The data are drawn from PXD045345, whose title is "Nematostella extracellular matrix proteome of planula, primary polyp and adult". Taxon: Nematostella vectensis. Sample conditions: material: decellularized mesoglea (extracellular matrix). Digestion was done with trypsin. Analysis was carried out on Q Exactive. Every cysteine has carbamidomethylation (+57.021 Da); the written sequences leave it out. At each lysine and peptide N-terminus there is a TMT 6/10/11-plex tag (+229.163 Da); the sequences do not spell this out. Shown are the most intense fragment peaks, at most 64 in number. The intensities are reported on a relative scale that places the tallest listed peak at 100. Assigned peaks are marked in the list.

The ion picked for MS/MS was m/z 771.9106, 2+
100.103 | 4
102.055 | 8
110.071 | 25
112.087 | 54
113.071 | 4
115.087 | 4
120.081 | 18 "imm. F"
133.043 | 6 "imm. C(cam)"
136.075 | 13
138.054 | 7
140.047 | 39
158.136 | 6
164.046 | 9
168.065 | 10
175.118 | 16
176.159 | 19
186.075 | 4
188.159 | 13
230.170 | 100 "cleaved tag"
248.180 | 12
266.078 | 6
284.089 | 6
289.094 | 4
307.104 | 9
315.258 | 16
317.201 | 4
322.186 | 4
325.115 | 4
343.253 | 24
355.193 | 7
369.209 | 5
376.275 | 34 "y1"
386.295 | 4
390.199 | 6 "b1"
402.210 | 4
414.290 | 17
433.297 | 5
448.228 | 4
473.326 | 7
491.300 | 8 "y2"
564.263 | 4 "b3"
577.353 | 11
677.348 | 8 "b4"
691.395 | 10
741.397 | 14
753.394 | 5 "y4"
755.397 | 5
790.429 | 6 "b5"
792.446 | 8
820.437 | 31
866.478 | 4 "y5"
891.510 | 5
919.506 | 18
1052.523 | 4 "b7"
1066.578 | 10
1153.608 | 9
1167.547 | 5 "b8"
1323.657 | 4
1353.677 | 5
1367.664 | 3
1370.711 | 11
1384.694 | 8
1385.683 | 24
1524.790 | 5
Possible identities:
#1 CSSILFDDK: fairly confident, 90%
Formula: C62[13C]8H113N13[15N]2O21S; Theoretical neutral mass: 1541.8165 Da; Bond coverage: 6 of 8; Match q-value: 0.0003; From protein: DNA-PKcs N-terminal domain-containing protein (NEMVEDRAFT_v1g205033, A7S0T5); Residues: 50-58; Precursor neutral mass: 1541.807 Da; Stretches of unproven order: F6-D7